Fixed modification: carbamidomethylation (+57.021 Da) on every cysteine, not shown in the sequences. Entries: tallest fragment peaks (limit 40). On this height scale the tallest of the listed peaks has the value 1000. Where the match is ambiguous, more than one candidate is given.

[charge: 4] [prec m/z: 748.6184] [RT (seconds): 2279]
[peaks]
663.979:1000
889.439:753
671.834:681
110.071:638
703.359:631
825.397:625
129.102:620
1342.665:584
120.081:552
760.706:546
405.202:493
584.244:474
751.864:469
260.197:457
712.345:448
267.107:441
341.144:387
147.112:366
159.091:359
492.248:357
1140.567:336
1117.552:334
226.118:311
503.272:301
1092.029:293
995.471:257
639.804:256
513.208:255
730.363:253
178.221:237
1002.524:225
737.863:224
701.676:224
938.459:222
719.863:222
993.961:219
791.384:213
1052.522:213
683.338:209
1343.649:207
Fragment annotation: [(147.112, "y(1)"), (260.197, "y(2)"), (703.359, "y(6)"), (889.439, "y(7)"), (1002.524, "y(8)"), (1117.552, "y(9)"), (1342.665, "y(11)"), (671.834, "y(11)++"), (993.961, "y(16)++"), (1092.029, "y(18)++"), (1140.567, "y(19)++"), (760.706, "y(19)+++"), (267.107, "b(2)"), (513.208, "b(4)"), (584.244, "b(5)"), (712.345, "b(6)"), (405.202, "b(7)++"), (683.338, "b(12)++"), (751.864, "b(13)++"), (825.397, "b(14)++"), (995.471, "b(17)++"), (663.979, "b(17)+++"), (701.676, "b(18)+++"), (129.102, "y(1)-H2O"), (791.384, "b(7)-H2O"), (226.118, "int. PQ"), (341.144, "int. PQD"), (110.071, "Imm-H"), (120.081, "Imm-F"), (159.091, "Imm-W"), (1343.649, "y(11) isotope")]
Ranked matches:
- HEM[Oxidation]VAKPPVICSHFPQDLWAEQDIK (confidence 0.99)
Mods: oxidation on M3
Theoretical neutral mass: 2990.4419 Da
Mass error: +0.9 ppm
Bonds covered: 15 of 24

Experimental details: Instrument = Orbitrap Fusion ETD; fragmentation = HCD. Source: synthetic peptides.